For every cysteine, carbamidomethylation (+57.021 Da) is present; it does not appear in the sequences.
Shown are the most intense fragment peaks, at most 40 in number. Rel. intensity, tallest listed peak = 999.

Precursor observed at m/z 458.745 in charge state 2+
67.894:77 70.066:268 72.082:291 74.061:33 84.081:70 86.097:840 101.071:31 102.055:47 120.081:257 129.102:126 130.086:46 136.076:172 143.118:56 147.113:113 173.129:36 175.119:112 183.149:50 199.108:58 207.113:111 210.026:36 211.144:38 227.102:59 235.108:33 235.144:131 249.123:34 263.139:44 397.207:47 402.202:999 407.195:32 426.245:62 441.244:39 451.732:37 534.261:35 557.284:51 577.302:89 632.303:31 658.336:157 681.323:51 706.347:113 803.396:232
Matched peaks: y1 +K at 147.11, y3 +ME at 407.20, y5 +AV at 577.30, y6 +E at 706.35, y7 +P at 803.40, y7++ at 402.20, b2 +IP at 211.14, y1-H2O at 129.10, y1-NH3 at 130.09, a2 at 183.15, PE-CO internal at 199.11, PE internal at 227.10, PEAV internal at 397.21, immonium P at 70.07, immonium V at 72.08, immonium K-NH3 at 84.08, immonium L/I at 86.10, immonium E at 102.06
Sequences that fit:
  IPEAVMEK, 0.99
Molecular formula: C40H69N9O13S
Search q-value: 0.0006
Species: Pristionchus pacificus
Measured neutral mass: 915.475 Da
Stretches of unproven order: A4-V5, M6-E7

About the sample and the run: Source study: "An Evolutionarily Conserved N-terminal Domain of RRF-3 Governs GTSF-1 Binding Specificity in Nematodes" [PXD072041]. The study covers Caenorhabditis briggsae and Pristionchus pacificus. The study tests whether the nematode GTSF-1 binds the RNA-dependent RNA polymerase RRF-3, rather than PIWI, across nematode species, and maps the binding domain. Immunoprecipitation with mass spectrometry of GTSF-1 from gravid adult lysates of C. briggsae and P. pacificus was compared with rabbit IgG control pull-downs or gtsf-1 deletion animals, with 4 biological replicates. Experimental condition: material: whole animals (gravid adults); genotype: wild type; treatment: IgG control (rabbit IgG); time: adult; extract: immunoprecipitation. Protease: trypsin. Precursors were fragmented using HCD; instrument: Q Exactive Plus.